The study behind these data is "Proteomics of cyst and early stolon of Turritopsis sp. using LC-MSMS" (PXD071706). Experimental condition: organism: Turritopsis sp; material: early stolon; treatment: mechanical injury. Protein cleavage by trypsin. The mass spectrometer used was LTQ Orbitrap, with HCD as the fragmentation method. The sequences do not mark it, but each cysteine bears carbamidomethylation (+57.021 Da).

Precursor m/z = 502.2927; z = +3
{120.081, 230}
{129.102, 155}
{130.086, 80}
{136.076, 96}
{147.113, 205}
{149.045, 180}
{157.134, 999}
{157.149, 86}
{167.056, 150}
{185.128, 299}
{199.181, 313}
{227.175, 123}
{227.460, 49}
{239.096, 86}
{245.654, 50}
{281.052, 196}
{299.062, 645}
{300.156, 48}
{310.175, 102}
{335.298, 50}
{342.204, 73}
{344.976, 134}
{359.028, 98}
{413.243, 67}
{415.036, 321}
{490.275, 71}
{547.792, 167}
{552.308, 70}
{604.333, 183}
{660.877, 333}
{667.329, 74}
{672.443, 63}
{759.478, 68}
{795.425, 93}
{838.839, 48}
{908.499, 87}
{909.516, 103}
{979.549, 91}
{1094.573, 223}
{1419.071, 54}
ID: AILLDWLMFIAAK, 90%
Calculated mass: 1503.8523 Da
Precursor mass error: +2.6 ppm
Backbone bonds with an ion: 5 of 12
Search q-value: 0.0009
Order not fixed by the main ion series: A1-I2, W6-A12
Identified fragments: 147.113 y(1); 979.549 y(8); 490.275 y(8)(2+); 1094.573 y(9); 547.792 y(9)(2+); 604.333 y(10)(2+); 660.877 y(11)(2+); 185.128 b(2); 129.102 y(1)-H2O; 130.086 y(1)-NH3; 157.134 a(2); 199.181 IL-CO internal; 227.175 IL internal; 342.204 LLD internal; 120.081 F immonium